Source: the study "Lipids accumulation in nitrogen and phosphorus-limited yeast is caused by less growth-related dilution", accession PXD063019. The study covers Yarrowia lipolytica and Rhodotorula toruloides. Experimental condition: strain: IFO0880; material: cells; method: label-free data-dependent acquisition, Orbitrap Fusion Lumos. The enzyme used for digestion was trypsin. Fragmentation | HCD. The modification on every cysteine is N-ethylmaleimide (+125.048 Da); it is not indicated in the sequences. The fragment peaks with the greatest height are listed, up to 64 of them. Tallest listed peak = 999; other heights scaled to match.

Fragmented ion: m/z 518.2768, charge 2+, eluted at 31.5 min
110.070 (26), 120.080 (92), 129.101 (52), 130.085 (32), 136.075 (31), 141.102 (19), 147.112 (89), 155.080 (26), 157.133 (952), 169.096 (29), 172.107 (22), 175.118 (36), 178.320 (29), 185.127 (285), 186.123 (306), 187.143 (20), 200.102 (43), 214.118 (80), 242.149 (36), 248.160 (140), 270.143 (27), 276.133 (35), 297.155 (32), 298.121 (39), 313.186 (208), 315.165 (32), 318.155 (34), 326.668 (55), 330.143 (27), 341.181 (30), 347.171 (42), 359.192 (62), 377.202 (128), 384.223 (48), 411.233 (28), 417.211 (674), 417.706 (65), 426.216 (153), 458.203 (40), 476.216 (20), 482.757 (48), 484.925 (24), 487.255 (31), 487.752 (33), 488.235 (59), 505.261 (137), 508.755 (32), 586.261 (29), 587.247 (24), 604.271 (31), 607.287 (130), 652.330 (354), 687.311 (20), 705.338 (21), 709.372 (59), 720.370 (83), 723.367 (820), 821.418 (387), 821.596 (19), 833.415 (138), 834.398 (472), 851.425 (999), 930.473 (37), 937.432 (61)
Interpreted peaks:
147.11	y1 +K
248.16	y2 +T
377.20	y3 +E
505.26	y4 +Q
652.33	y5 +F
326.67	y5++
723.37	y6 +A
851.43	y7 +Q
426.22	y7++
482.76	y8++ +I
185.13	b2 +AI
313.19	b3 +Q
384.22	b4 +A
129.10	y1-H2O
130.09	y1-NH3
359.19	y3-H2O
487.26	y4-H2O
488.24	y4-NH3
318.16	y5-NH3++
833.42	y7-H2O
834.40	y7-NH3
417.21	y7-H2O++
417.71	y7-NH3++
157.13	a2
172.11	internal QA-CO
200.10	internal QA
242.15	internal IQ
276.13	internal FQ
347.17	internal QAF
476.22	internal AFQE
120.08	imm. F
Proposed sequence: AIQAFQETK, near certain
Chemical formula: C46H74N12O15
Matched intensity: 77%
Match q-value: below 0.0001
Neutral mass: 1034.539 Da
Residues whose order the peaks leave open: none